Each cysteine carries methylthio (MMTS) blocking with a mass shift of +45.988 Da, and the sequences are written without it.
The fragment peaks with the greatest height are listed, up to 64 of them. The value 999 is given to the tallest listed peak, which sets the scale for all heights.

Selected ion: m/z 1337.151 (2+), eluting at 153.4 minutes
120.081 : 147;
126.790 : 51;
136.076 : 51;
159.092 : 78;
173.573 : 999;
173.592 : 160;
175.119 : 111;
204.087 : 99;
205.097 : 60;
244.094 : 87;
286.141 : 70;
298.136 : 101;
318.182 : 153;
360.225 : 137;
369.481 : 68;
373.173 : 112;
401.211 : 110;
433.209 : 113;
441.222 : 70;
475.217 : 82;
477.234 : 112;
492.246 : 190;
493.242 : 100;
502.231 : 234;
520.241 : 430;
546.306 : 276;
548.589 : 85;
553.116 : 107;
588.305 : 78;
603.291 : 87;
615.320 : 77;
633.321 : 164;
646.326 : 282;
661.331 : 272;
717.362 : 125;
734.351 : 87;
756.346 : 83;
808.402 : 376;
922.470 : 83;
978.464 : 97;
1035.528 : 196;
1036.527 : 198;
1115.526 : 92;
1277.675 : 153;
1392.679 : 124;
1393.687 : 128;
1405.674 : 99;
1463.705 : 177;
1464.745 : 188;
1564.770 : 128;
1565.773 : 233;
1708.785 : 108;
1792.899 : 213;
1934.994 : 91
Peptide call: SDLGFITFDITADLENIFDWNVK (confidence 90%)
Modifications: none
Chemical formula: C124H181N27O39
Theoretical neutral mass: 2672.3010 Da
Cleavages seen: 11 of 22
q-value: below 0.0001
Protein match: Signal peptidase complex subunit 3 (Spcs3, Q6ZWQ7)
Residues: 61-83
Matched peaks:
120.08	Imm-F
159.09	Imm-W
205.10	int(GF)
244.09	int(EN)
286.14	int(DLG)
318.18	int(LGF)
360.23	y3
373.17	b4
433.21	int(DLGF)
477.23	int(ITFD)
492.25	a5
502.23	b5-H2O
520.24	b5
546.31	y4
615.32	b6-H2O
633.32	b6
661.33	y5
808.40	y6
978.46	b9-H2O
1035.53	y8
1036.53	y8 M+1
1392.68	y11
1393.69	y11 M+1
1564.77	y13
1565.77	y13 M+1
1792.90	y15

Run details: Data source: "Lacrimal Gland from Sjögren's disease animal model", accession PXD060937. Sample organism: Mus musculus. The sample: material: lacrimal gland; strain: NOR/LtJ (NOD-derived); health: Sjögren's disease model (dry eye); time: 38 weeks of age; extract: urea lysate, S-Trap tryptic digest. Peptides were generated by digestion with trypsin. The instrument was Orbitrap Fusion ETD, and the fragmentation method was HCD.